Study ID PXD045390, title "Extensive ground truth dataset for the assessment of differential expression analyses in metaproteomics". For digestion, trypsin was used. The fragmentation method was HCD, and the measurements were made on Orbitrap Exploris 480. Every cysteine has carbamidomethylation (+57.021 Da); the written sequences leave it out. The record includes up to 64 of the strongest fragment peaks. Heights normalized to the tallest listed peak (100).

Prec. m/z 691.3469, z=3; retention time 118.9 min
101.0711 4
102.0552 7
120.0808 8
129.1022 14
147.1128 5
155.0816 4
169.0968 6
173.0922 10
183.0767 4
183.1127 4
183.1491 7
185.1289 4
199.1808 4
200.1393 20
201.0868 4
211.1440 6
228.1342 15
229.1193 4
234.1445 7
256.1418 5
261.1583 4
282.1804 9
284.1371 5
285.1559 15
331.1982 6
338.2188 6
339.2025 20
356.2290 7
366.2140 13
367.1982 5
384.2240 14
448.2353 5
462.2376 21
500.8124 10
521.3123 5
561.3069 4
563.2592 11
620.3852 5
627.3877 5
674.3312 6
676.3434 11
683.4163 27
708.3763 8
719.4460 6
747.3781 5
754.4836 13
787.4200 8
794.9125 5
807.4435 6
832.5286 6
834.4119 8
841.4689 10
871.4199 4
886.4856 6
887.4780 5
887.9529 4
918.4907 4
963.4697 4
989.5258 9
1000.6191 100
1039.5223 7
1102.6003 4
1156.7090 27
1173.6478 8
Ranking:
- EAPWN(deam)TLDHSLVFVPMSK | moderate
- EAPWNTLDHSLVFVPMSK as its M+1 isotope | very weak
Marked peaks (best match):
- 102.0552: a1
- 120.0808: immonium F
- 129.1022: y1-H2O
- 147.1128: y1
- 173.0922: a2
- 183.0767: b2-H2O
- 201.0868: b2
- 234.1445: y2
- 462.2376: y4
- 561.3069: y5
- 708.3763: y6
- 794.9125: y14^2
- 807.4435: y7
- 887.9529: y15^2